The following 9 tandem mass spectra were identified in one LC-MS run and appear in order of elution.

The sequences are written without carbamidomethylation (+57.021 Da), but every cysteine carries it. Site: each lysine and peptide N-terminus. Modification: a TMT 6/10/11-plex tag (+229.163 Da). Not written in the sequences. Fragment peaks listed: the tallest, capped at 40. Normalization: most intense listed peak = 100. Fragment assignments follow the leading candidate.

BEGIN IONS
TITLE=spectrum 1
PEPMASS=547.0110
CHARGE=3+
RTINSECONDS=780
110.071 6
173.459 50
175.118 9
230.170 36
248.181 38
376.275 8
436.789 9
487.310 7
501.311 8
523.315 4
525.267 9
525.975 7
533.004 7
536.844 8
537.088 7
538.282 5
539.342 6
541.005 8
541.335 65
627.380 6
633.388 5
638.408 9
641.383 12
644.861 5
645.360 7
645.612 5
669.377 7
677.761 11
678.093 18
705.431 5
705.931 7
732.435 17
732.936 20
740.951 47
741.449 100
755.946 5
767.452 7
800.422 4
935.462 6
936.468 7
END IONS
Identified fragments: 376.275 y1 +K, 539.342 y2 +Y, 638.408 y3 +V, 767.452 y4 +E, 627.380 y6^2 +KE, 436.789 b3^2 +RKE, 501.311 b4^2 +E, 541.005 prec-H2O^3, 541.335 prec-NH3^3, 230.170 whole tag
Proposed sequence: RKEEVYK (near certain)

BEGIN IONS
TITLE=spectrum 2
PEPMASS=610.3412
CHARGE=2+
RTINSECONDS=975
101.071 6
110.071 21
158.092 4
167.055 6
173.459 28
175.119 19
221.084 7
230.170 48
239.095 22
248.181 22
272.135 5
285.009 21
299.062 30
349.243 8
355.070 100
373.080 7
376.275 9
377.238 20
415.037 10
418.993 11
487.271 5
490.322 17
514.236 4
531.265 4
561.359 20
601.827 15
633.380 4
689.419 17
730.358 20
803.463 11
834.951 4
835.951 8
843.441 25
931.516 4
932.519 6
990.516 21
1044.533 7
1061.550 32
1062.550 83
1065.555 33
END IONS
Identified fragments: 175.119 y1 +R, 531.265 y4 +NQN, 730.358 y6 +AQ, 843.441 y7 +I, 377.238 b1 +F, 490.322 b2 +I, 561.359 b3 +A, 689.419 b4 +Q, 803.463 b5 +N, 931.516 b6 +Q, 158.092 y1-NH3, 272.135 y2-NH3, 514.236 y4-NH3, 349.243 a1, 601.827 prec-NH3^2, 101.071 immonium Q, 230.170 whole tag
Proposed sequence: FIAQNQNR (near certain)

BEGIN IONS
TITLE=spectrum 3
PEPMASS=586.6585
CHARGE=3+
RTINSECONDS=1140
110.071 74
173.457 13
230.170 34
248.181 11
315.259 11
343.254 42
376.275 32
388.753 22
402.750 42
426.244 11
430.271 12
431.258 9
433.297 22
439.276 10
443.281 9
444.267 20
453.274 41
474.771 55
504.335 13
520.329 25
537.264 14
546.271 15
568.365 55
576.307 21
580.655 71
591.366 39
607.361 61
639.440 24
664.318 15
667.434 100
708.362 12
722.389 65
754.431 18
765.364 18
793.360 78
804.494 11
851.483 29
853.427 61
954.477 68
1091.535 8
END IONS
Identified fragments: 376.275 y1 +K, 433.297 y2 +G, 520.329 y3 +S, 607.361 y4 +S, 722.389 y5 +D, 853.427 y6 +M, 954.477 y7 +T, 1091.535 y8 +H, 546.271 y8^2, 708.362 y11^2 +PQV, 343.254 b1 +I, 568.365 b3 +PQ, 667.434 b4 +V, 804.494 b5 +H, 402.750 b5^2, 453.274 b6^2 +T, 576.307 b8^2 +MD, 537.264 y8-H2O^2, 444.267 b6-H2O^2, 315.259 a1, 639.440 a4, 580.655 prec-H2O^3, 110.071 immonium H, 230.170 whole tag
Proposed sequence: IPQVHTMDSSGK (near certain)

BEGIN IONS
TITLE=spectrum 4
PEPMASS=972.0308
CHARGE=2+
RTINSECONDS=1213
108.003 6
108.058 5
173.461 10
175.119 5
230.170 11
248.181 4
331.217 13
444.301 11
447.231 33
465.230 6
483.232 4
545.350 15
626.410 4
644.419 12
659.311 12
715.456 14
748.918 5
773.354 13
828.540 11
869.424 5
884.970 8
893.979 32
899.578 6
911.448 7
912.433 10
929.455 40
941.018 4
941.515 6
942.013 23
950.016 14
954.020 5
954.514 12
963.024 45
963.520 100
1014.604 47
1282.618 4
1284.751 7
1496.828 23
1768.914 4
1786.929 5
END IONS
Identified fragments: 175.119 y1 +R, 447.231 y4 +NTG, 659.311 y6 +PD, 929.455 y9 +GGR, 465.230 y9^2, 331.217 b1 +T, 444.301 b2 +I, 545.350 b3 +T, 644.419 b4 +V, 715.456 b5 +A, 828.540 b6 +L, 899.578 b7 +A, 1014.604 b8 +D, 1284.751 b11 +GGR, 1496.828 b13 +PD, 748.918 b13^2, 884.970 b16^2 +NTG, 911.448 y9-H2O, 912.433 y9-NH3, 1282.618 y13-NH3, 626.410 b4-H2O, 963.024 prec-H2O^2, 963.520 prec-NH3^2, 483.232 internal RPDN, 230.170 whole tag
Proposed sequence: TITVALADGGRPDNTGR (near certain)

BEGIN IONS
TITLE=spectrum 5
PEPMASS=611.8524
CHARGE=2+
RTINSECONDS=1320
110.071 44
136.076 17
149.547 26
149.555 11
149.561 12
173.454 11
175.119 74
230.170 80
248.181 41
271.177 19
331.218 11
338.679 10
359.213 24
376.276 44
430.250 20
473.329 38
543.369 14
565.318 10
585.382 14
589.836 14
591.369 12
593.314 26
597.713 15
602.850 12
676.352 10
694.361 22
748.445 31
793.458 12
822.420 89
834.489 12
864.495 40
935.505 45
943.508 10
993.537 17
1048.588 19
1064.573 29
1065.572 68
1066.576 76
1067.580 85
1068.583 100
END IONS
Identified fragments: 175.119 y1 +R, 793.458 y6, 864.495 y7 +A, 359.213 b1 +E, 430.250 b2 +A, 593.314 b3 +Y, 694.361 b4 +T, 822.420 b5 +Q, 935.505 b6 +I, 1048.588 b7 +L, 271.177 y2-NH3, 676.352 b4-H2O, 331.218 a1, 565.318 a3, 602.850 prec-H2O^2, 136.076 immonium Y, 230.170 whole tag
Proposed sequence: EAYTQILR (near certain)

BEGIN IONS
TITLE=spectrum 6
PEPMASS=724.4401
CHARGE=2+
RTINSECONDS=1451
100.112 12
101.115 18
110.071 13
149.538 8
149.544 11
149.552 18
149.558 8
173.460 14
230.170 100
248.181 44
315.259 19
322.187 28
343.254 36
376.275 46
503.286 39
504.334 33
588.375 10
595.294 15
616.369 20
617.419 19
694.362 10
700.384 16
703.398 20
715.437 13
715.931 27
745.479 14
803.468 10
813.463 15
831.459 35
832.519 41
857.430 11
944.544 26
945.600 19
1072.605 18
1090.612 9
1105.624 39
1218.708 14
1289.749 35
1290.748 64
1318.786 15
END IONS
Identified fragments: 376.275 y1 +K, 504.334 y2 +Q, 617.419 y3 +I, 745.479 y4 +Q, 945.600 y6 +IS, 1105.624 y7 +C, 343.254 b1 +L, 503.286 b2 +C, 616.369 b3 +I, 703.398 b4 +S, 831.459 b5 +Q, 944.544 b6 +I, 1072.605 b7 +Q, 315.259 a1, 588.375 a3, 803.468 a5, 715.437 prec-H2O^2, 715.931 prec-NH3^2, 230.170 whole tag
Proposed sequence: LCISQIQK (very likely)

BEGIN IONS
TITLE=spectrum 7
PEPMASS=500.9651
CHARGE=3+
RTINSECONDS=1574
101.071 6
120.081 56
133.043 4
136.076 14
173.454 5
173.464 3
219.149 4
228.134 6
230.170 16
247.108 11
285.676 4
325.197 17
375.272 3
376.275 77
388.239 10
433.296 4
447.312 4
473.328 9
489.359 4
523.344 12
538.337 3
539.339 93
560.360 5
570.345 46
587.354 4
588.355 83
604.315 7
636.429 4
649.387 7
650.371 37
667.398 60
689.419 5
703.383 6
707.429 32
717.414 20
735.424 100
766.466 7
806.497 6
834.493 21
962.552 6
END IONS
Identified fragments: 376.275 y1 +K, 539.339 y2 +Y, 667.398 y3 +Q, 766.466 y4 +V, 388.239 b2 +GT, 588.355 b4 +IS, 735.424 b5 +F, 834.493 b6 +V, 962.552 b7 +Q, 649.387 y3-H2O, 650.371 y3-NH3, 570.345 b4-H2O, 717.414 b5-H2O, 473.328 a3, 560.360 a4, 707.429 a5, 806.497 a6, 228.134 internal VQ, 101.071 immonium Q, 120.081 immonium F, 136.076 immonium Y, 230.170 whole tag
Proposed sequence: GTISFVQYK (near certain)

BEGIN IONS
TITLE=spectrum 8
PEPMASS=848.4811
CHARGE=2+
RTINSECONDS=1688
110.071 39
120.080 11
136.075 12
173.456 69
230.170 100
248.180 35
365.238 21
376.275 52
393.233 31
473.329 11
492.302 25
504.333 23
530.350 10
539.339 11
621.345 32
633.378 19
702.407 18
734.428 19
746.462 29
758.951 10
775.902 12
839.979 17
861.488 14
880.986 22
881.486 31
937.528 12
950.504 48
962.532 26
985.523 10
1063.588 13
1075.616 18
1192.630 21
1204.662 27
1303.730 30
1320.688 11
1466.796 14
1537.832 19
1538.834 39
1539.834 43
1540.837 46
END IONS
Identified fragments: 376.275 y1 +K, 504.333 y2 +Q, 633.378 y3 +E, 746.462 y4 +L, 861.488 y5 +D, 962.532 y6 +T, 1075.616 y7 +L, 1204.662 y8 +E, 1303.730 y9 +V, 393.233 b1 +Y, 492.302 b2 +V, 621.345 b3 +E, 734.428 b4 +L, 950.504 b6 +TD, 1063.588 b7 +L, 1192.630 b8 +E, 1320.688 b9 +Q, 365.238 a1, 136.075 immonium Y, 230.170 whole tag
Proposed sequence: YVELTDLEQK (near certain)

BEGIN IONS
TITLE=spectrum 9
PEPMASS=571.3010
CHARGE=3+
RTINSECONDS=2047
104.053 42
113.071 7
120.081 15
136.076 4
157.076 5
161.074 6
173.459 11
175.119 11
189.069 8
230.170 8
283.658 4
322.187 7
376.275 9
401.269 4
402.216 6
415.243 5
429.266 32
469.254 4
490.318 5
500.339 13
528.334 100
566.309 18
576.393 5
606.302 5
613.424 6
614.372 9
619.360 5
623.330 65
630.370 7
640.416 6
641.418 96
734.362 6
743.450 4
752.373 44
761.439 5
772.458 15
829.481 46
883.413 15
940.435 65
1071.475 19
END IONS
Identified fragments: 175.119 y1 +R, 322.187 y2 +F, 469.254 y3 +F, 566.309 y4 +P, 283.658 y4^2, 623.330 y5 +G, 752.373 y6 +E, 883.413 y7 +M, 940.435 y8 +G, 1071.475 y9 +M, 429.266 b3 +AGA, 528.334 b4 +V, 641.418 b5 +L, 772.458 b6 +M, 829.481 b7 +G, 606.302 y5-NH3, 734.362 y6-H2O, 401.269 a3, 500.339 a4, 613.424 a5, 161.074 internal MG-CO, 189.069 internal MG, 104.053 immonium M, 120.081 immonium F, 230.170 whole tag
Proposed sequence: AGAVLMGMEGPFFR (near certain)

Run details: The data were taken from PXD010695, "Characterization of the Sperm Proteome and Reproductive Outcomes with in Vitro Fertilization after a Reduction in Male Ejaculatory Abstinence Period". Species sampled: Homo sapiens. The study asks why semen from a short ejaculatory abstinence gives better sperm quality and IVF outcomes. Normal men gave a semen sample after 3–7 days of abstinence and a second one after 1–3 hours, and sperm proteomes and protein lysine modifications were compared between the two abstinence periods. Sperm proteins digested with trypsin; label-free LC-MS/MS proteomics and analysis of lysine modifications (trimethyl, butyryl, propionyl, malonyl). Recorded for this sample: material: sperm from semen; clinical group: normal. Enzyme used for proteolysis: trypsin. How were the spectra acquired? On Orbitrap Fusion, using HCD.